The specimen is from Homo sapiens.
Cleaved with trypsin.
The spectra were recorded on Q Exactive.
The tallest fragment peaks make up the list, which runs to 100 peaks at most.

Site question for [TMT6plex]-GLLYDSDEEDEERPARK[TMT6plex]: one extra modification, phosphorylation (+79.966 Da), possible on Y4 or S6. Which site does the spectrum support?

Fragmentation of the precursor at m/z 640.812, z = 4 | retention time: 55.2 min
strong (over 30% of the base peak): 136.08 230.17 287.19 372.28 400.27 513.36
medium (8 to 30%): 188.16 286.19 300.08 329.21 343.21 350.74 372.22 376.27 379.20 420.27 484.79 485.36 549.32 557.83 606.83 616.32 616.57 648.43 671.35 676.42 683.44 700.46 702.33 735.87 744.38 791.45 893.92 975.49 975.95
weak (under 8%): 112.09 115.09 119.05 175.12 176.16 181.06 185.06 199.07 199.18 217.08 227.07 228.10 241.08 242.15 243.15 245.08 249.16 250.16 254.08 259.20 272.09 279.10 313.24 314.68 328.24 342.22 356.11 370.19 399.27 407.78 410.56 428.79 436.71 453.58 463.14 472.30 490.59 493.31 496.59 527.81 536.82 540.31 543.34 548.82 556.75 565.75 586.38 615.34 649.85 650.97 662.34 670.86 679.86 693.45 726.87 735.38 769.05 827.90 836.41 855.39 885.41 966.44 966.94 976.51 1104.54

b4 at 676.42 and b5 at 791.45 will fit S6 but will not fit Y4. The peptide is [TMT6plex]-GLLYDS[Phospho]DEEDEERPARK[TMT6plex]; the site is S6.

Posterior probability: 0.99
Interpreted peaks: 112.09 is imm(R-NH3) | 136.08 is imm(Y) | 217.08 is DE-CO internal | 227.07 is DE-H2O internal | 230.17 is cleaved tag | 245.08 is DE internal | 259.20 is a1 | 279.10 is YD internal | 286.19 is y5+++ | 287.19 is b1 | 329.21 is y6+++ | 342.22 is y4-NH3++ | 350.74 is y4++ | 372.22 is y7+++ | 372.28 is a2 | 376.27 is y1 | 400.27 is b2 | 410.56 is y8+++ | 420.27 is y5-NH3++ | 428.79 is y5++ | 453.58 is y9+++ | 484.79 is y6-NH3++ | 485.36 is a3 | 493.31 is y6++ | 496.59 is y10+++ | 513.36 is b3 | 548.82 is y7-H2O++ | 549.32 is y7-NH3++ | 557.83 is y7++ | 586.38 is y3-NH3 | 606.83 is y8-NH3++ | 615.34 is y8++ | 616.32 is p-H3PO4++++ | 616.57 is p-H3PO4++++ 13C | 648.43 is a4 | 670.86 is y9-H2O++ | 671.35 is y9-NH3++ | 676.42 is b4 | 679.86 is y9++ | 683.44 is y4-NH3 | 700.46 is y4 | 735.38 is y10-H2O++ | 735.87 is y10-NH3++ | 744.38 is y10++ | 791.45 is b5 | 836.41 is y12-H3PO4++ | 893.92 is y13-H3PO4++ | 1104.54 is b8-H3PO4